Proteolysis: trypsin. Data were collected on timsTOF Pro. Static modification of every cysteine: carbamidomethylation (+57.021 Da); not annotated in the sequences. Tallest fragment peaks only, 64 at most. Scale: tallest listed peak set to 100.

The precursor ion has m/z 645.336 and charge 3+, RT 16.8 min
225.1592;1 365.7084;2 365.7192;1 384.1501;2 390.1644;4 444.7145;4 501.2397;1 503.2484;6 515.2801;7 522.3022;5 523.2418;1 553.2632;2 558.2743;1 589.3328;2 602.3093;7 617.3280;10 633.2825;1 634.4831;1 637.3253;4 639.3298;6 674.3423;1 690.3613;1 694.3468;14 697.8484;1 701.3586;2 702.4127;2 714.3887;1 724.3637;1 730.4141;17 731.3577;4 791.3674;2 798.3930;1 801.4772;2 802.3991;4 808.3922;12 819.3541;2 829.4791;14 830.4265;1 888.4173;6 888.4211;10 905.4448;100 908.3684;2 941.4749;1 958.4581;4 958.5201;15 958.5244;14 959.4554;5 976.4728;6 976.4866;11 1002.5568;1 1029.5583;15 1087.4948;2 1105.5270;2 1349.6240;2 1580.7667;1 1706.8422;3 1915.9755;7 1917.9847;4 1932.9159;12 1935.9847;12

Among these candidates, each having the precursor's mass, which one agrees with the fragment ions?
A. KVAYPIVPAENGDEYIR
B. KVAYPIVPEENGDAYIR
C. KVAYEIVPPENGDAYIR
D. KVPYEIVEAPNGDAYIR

Candidate D: KVPYEIVEAPNGDAYIR.

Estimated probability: 0.99
Ion assignments: 905.4448 y8+; 730.4141 b6+; 1029.5583 b9+; 958.5244 b8+; 694.3468 y6+; 829.4791 b7+; 808.3922 y7+; 976.4866 y9+; 617.3280 b5+; 888.4211 y8-NH3+; 515.2801 b9++; 503.2484 internal PYEI; 639.3298 precursor-H2O+++; 959.4554 y9-NH3+; 522.3022 y4+; 637.3253 y5+; 390.1644 internal PYE; 731.3577 internal PYEIVE; 958.4581 y9-H2O+; 444.7145 y8-NH3++; 1706.8422 y15+; 791.3674 y7-NH3+; 1105.5270 y10+; 365.7084 b6++; 384.1501 internal PNGD; 702.4127 a6+; 589.3328 a5+; 553.2632 y10++; 697.8484 b13-H2O++